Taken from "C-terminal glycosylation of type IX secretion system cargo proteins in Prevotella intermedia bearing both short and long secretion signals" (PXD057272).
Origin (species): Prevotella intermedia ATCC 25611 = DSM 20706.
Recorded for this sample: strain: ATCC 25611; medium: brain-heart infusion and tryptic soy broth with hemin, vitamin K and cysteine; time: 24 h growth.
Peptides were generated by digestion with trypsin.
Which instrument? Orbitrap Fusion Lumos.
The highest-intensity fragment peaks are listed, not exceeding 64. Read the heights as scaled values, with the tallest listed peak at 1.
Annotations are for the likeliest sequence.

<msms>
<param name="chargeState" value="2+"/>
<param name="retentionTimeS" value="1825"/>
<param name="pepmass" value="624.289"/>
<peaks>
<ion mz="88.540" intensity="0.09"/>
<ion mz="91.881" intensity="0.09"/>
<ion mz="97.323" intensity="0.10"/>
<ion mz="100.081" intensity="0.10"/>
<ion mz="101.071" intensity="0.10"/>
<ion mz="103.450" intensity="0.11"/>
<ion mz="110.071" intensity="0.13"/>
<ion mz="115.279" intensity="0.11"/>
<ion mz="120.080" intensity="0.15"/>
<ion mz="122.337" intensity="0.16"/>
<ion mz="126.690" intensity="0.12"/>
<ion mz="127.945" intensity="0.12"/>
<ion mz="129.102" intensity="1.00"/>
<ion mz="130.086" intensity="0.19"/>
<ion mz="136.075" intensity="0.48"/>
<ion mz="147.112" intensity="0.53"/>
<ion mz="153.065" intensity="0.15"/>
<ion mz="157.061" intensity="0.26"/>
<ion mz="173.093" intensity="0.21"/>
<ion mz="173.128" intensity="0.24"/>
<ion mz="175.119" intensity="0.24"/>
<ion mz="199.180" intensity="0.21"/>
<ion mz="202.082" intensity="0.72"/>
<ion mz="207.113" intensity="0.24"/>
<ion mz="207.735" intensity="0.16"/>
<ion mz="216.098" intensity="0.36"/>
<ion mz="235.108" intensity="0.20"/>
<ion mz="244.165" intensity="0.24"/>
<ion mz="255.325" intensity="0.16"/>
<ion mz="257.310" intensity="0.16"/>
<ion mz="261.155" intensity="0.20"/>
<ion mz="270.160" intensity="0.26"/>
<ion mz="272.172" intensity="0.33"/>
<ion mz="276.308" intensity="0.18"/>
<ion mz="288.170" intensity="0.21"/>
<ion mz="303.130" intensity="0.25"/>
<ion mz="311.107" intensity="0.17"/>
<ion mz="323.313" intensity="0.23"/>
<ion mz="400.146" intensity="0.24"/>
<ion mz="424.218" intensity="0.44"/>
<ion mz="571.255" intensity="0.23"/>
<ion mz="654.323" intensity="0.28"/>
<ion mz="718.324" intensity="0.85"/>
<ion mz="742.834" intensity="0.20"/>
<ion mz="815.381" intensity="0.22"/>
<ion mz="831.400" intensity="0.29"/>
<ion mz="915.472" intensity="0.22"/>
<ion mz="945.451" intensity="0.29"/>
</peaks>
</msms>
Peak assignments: immonium F (120.080) | y1-18 (129.102) | y1-17 (130.086) | immonium Y (136.075) | y1 (147.112) | b2 (202.082) | y2 (261.155) | b3 (303.130) | b4-17 (400.146) | y3 (424.218) | y4 (571.255) | y5-64 (654.323) | y5 (718.324) | y6 (831.400) | y7 (945.451)
Assignment: SNTNIFM[Oxidation]YNK
Reliability: 0.99
Modified residues: oxidation on M7
Molecular formula: C54H82N14O18S
Intensity explained: 50%
Bonds covered: 8 of 9
Residues the ladder does not order: S1-N2